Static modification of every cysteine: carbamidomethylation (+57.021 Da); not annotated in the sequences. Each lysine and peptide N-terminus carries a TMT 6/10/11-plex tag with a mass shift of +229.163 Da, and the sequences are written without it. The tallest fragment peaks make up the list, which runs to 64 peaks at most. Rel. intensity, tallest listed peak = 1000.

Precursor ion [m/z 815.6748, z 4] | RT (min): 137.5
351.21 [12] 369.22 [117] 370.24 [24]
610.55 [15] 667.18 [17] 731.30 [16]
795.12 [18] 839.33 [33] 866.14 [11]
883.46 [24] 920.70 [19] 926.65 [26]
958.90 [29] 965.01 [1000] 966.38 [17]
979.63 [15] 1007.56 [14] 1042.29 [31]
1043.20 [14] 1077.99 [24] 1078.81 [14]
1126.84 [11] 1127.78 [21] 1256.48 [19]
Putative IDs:
1. MYQKPIIQSEYGADAVSGLHEDPPR, 90%
Modifications: only the fixed ones; From protein: Beta-glucuronidase (Gusb, P06760); Residues: 527-551; Species: Rattus norvegicus; Precursor neutral mass: 3258.670 Da; Order not shown by the fragments: M1-E10, Y11-D14, A15-H20, E21-D22, P23-R25
Fragment annotation:
m/z 369.22: y3
m/z 839.33: b10^2
m/z 1042.29: b14^2
m/z 883.46: b20^3
m/z 370.24: y3 M+1

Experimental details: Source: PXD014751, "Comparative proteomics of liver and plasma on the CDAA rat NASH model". The sample analysed here came from Rattus norvegicus. Protease: trypsin. Mass spectrometer Orbitrap Fusion Lumos, fragmentation CID. Fragment masses are of low resolution, good to about 0.5 m/z.